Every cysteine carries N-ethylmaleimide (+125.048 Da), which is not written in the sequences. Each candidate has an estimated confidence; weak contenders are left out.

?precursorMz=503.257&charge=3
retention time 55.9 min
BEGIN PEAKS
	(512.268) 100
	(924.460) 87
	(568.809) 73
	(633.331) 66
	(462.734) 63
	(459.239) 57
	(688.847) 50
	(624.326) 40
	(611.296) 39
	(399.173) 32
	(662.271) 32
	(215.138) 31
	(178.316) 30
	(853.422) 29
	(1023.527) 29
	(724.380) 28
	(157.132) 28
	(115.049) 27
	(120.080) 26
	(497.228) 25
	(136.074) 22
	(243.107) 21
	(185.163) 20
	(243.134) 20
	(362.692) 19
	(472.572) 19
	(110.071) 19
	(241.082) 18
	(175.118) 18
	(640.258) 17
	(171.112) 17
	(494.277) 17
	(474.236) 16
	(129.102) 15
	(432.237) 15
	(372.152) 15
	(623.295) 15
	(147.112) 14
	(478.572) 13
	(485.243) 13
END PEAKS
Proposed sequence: GGQEIVAELHCVK (near certain)
Elemental formula: C65H106N18O21S | Bond coverage: 10 of 12 | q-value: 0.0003 | Order not shown by the fragments: C11-V12
Fragment assignments:
- 147.112: y1
- 474.236: y3
- 611.296: y4
- 724.380: y5
- 362.692: y5++
- 853.422: y6
- 924.460: y7
- 462.734: y7++
- 1023.527: y8
- 512.268: y8++
- 568.809: y9++
- 633.331: y10++
- 115.049: b2
- 243.107: b3
- 372.152: b4
- 129.102: y1-H2O
- 624.326: y10-H2O++
- 688.847: y11-NH3++
- 171.112: internal VA
- 215.138: internal EI-CO
- 243.134: internal EI
- 110.071: Imm-H

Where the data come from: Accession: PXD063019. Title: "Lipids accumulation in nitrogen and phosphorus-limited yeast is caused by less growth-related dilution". Species listed for the study: Yarrowia lipolytica and Rhodotorula toruloides. Sample details: strain: IFO0880; material: cells; method: label-free data-dependent acquisition, Orbitrap Fusion Lumos. Digestion of the proteins employed trypsin. The experiment used HCD for fragmentation.